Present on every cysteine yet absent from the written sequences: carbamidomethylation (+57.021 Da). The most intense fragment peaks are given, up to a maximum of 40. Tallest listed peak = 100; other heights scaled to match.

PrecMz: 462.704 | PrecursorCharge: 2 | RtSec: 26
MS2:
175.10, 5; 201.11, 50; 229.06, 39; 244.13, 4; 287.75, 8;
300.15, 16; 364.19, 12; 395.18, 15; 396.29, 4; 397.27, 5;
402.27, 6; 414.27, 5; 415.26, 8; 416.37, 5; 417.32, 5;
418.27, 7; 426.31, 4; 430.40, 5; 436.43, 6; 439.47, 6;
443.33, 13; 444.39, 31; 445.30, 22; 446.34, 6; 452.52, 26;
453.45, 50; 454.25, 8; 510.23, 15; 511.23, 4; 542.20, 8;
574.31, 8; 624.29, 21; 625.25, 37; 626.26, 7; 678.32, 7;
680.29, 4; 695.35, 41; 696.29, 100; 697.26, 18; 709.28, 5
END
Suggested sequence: DLAN[Deamidated]DGYR
Reliability: very likely, 95%
Chemical formula: C38H57N11O16
Bond coverage: 5 of 7
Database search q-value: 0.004
Observed mass: 923.393 Da
Fragment matches: 175.10: y1; 201.11: a2; 229.06: b2; 300.15: b3; 395.18: y3; 396.29: y3 isotope; 415.26: b4; 453.45: parent-H2O 2+; 510.23: y4; 511.23: y4 isotope; 625.25: y5; 626.26: y5 isotope; 678.32: y6-H2O; 696.29: y6; 697.26: y6 isotope

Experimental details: The study profiles the proteome of Salmonella enterica serovar Typhimurium cells infected with the giant phage SPN3US. It compares them with an uninfected culture at 20 minutes post infection. Each sample's gel lane was cut into six slices that were analysed separately. The enzyme used for digestion was trypsin. Analysis was carried out on LTQ Orbitrap Velos. MS2 resolution: low (0.5 m/z tolerance).